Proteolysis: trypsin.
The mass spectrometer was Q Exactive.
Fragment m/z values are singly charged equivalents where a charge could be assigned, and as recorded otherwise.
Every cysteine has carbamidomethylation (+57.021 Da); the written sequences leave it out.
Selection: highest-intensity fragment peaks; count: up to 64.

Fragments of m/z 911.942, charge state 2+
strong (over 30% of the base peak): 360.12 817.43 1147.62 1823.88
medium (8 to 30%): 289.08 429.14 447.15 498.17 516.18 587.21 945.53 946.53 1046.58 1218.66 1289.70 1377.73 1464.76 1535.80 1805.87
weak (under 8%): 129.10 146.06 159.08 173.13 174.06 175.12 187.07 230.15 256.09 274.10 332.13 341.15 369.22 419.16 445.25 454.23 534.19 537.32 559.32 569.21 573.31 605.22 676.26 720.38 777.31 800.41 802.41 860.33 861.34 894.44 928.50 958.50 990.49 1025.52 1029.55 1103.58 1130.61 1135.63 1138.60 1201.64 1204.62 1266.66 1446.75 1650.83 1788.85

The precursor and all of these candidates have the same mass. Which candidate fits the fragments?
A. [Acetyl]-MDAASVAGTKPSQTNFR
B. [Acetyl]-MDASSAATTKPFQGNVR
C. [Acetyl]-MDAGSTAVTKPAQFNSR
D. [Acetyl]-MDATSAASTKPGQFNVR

Answer: B, [Acetyl]-MDASSAATTKPFQGNVR. Compare the matched b and y ions: 4 for A, 18 for B, 8 for C and 9 for D.

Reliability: near certain, 99%
Assignments: 175.12 = y1, 445.25 = y4, 573.31 = y5, 720.38 = y6, 817.43 = y7, 945.53 = y8, 1046.58 = y9, 1147.62 = y10, 1218.66 = y11, 1289.70 = y12, 174.06 = b1, 289.08 = b2, 360.12 = b3, 447.15 = b4, 534.19 = b5, 605.22 = b6, 676.26 = b7, 777.31 = b8, 800.41 = y7-NH3, 928.50 = y8-NH3, 1029.55 = y9-NH3, 1201.64 = y11-NH3, 429.14 = b4-H2O, 516.18 = b5-H2O, 587.21 = b6-H2O, 146.06 = a1, 332.13 = a3, 419.16 = a4, 159.08 = int. AS, 187.07 = int. DA, 230.15 = int. TK, 256.09 = int. DAS-H2O, 274.10 = int. DAS, 946.53 = y8 isotope